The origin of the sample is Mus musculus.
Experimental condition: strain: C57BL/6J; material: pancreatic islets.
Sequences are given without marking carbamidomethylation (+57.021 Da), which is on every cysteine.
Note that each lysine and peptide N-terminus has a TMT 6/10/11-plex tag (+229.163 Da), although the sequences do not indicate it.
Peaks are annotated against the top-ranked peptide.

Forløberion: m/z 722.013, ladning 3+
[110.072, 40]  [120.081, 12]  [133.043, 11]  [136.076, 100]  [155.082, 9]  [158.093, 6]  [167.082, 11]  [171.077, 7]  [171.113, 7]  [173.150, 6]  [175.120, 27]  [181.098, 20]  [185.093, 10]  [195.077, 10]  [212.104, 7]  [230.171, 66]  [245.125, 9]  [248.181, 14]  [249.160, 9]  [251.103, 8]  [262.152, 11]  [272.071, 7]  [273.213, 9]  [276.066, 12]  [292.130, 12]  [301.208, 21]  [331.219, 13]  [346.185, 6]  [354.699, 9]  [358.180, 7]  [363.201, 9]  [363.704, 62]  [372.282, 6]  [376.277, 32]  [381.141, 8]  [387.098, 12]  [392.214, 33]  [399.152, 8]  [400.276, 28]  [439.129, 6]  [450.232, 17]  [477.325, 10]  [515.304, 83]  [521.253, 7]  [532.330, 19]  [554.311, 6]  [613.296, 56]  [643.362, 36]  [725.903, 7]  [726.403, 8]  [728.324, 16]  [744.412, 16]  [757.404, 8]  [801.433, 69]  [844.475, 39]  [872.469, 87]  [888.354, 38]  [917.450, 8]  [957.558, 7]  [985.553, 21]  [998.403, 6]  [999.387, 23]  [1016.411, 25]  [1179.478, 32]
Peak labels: y1 +R = 175.120 | y2 +S = 262.152 | y3 +T = 363.201 | y4 +S = 450.232 | y5 +Y = 613.296 | y6 +D = 728.324 | y7 +C = 888.354 | y8 +Q = 1016.411 | y9 +Y = 1179.478 | b1 +A = 301.208 | b2 +V = 400.276 | b3 +N(deam) = 515.304 | b4 +Q = 643.362 | b5 +T = 744.412 | b6 +G = 801.433 | b7 +A = 872.469 | b8 +L = 985.553 | y1-NH3 = 158.093 | y2-NH3 = 245.125 | y8-H2O = 998.403 | y8-NH3 = 999.387 | b5-H2O = 726.403 | a1 = 273.213 | a2 = 372.282 | a7 = 844.475 | a8 = 957.558 | internal-YS = 251.103 | internal-CD = 276.066 | internal-YQ = 292.130 | internal-CDY = 439.129 | immonium C(cam) = 133.043 | immonium Y = 136.076 | cleaved tag = 230.171
Potential peptides: {"AVN(deam)QTGALYQCDYSTSR": "secure"}
PTMs: deamidation on N3
Elemental formula: C88[13C]4H143N24[15N]O33S
Bond coverage: 16 of 16
Protein match: Integrin alpha-M (Itgam, P05555)
Observed mass: 2163.017 Da
Residues the ladder does not order: none